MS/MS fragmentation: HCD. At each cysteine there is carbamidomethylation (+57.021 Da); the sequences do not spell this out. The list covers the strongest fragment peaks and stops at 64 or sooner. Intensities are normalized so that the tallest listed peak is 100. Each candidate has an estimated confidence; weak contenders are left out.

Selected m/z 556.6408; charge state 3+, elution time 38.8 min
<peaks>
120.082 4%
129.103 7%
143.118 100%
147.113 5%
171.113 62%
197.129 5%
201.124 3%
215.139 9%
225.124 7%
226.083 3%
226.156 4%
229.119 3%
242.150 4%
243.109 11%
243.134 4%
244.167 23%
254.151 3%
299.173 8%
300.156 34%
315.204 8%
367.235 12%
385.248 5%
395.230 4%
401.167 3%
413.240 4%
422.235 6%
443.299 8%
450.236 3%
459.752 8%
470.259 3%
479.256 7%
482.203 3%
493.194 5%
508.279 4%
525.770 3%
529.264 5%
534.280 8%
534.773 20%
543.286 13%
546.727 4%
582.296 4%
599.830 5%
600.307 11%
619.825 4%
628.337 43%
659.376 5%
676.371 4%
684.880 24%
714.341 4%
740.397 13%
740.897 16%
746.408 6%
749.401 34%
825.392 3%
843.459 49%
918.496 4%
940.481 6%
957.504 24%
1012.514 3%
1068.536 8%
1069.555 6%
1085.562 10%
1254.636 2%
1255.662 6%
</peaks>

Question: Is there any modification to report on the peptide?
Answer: Nope.

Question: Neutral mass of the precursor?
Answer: It comes to 1666.901 Da, via (m/z − 1.00728) × 3.

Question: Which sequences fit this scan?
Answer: AVELGIQNPSTDKAPK 0.99

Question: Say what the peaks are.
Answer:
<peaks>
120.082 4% ?
129.103 7% y1-H2O
143.118 100% a2
147.113 5% y1
171.113 62% b2
197.129 5% ?
201.124 3% int. VE-CO
215.139 9% int. EL-CO
225.124 7% int. EL-H2O
226.083 3% ?
226.156 4% y2-H2O
229.119 3% int. VE
242.150 4% int. IQ
243.109 11% int. QN
243.134 4% int. EL
244.167 23% y2
254.151 3% ?
299.173 8% int. GIQ
300.156 34% b3
315.204 8% y3
367.235 12% ?
385.248 5% a4
395.230 4% b4-H2O
401.167 3% int. PSTD
413.240 4% b4
422.235 6% y8 2+
443.299 8% y4
450.236 3% ?
459.752 8% ?
470.259 3% b5
479.256 7% y9 2+
482.203 3% ?
493.194 5% ?
508.279 4% ?
525.770 3% ?
529.264 5% int. PSTDK
534.280 8% y10-H2O 2+
534.773 20% y10-NH3 2+
543.286 13% y10 2+
546.727 4% ?
582.296 4% ?
599.830 5% y11 2+
600.307 11% ?
619.825 4% y12-NH3 2+
628.337 43% y12 2+
659.376 5% y6
676.371 4% y13-NH3 2+
684.880 24% y13 2+
714.341 4% ?
740.397 13% y14-H2O 2+
740.897 16% y14-H2O 2+ 13C
746.408 6% y7
749.401 34% y14 2+
825.392 3% ?
843.459 49% y8
918.496 4% ?
940.481 6% y9-NH3
957.504 24% y9
1012.514 3% ?
1068.536 8% y10-NH3
1069.555 6% ?
1085.562 10% y10
1254.636 2% ?
1255.662 6% y12
</peaks>

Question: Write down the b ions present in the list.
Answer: b2, b3, b4 and b5.